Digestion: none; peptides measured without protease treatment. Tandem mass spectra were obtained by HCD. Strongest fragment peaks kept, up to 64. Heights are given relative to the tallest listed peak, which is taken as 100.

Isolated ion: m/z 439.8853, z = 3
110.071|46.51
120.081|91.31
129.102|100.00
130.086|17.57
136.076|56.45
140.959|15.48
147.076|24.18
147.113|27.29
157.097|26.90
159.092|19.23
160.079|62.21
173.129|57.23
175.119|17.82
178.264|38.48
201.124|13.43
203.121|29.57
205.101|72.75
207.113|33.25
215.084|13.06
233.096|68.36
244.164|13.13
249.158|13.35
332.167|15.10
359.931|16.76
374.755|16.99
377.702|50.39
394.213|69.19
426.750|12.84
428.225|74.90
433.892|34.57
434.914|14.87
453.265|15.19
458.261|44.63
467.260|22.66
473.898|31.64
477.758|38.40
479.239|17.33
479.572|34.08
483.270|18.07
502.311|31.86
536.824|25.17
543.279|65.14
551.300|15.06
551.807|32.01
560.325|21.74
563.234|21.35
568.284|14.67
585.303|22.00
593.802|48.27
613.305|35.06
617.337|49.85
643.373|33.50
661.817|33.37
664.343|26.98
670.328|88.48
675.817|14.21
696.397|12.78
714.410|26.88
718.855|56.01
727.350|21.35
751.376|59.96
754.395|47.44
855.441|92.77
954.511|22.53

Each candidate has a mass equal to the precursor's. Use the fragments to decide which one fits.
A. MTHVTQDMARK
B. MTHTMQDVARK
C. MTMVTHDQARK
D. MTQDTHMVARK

MTMVTHDQARK, listed as C. Ion matches (b and y): 4 for A, 4 for B, 12 for C and 4 for D.

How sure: 0.99
Fragment annotation: 129.102 = y1-H2O | 855.441 = y7 | 428.225 = y7²⁺ | 205.101 = a2 | 233.096 = b2 | 543.279 = y9²⁺ | 377.702 = y6²⁺ | 617.337 = y5 | 593.802 = y10²⁺ | 754.395 = y6 | 110.071 = imm(H) | 477.758 = y8²⁺ | 502.311 = y4 | 147.113 = y1 | 954.511 = y8 | 130.086 = y1-NH3 | 215.084 = b2-H2O